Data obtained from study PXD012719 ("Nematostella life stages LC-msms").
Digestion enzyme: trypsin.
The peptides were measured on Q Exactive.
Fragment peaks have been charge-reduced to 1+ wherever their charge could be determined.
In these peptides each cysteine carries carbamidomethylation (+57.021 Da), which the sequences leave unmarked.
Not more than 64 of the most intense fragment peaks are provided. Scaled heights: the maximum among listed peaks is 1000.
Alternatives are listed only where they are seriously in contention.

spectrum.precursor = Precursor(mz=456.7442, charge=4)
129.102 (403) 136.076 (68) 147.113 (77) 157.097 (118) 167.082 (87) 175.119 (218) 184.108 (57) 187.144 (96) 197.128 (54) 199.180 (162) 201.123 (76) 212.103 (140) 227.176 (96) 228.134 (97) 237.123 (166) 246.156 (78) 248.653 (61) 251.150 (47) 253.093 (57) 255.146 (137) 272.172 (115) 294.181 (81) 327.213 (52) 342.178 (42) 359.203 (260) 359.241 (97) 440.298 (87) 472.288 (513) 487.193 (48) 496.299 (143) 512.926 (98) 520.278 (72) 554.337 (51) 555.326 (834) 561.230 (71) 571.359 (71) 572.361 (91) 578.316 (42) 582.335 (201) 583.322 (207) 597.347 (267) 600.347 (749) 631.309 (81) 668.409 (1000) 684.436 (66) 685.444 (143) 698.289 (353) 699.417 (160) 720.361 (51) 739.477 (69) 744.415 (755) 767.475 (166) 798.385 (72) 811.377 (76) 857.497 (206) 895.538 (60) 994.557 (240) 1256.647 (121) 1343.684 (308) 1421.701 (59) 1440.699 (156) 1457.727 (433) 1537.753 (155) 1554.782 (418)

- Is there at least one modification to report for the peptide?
  None.

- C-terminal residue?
  Arginine, written R.

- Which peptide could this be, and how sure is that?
  GVIPNSFDHIFTHIAR
Chance of being right: 99%
Also possible: none in contention

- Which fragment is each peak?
  a2 129.102
b2 157.097
y1 175.119
y2 246.156
y4 2+ 248.653
y3 359.241
internal-SFDH 487.193
y4 496.299
internal-PNSFD 561.230
y5 597.347
internal-PNSFDH 698.289
y12-H2O 2+ 720.361
y6 744.415
y7 857.497
y8 994.557
y10 1256.647
y11 1343.684
y12-NH3 1440.699
y12 1457.727
y13-NH3 1537.753
y13 1554.782

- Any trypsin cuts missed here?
  Missed sites: 0.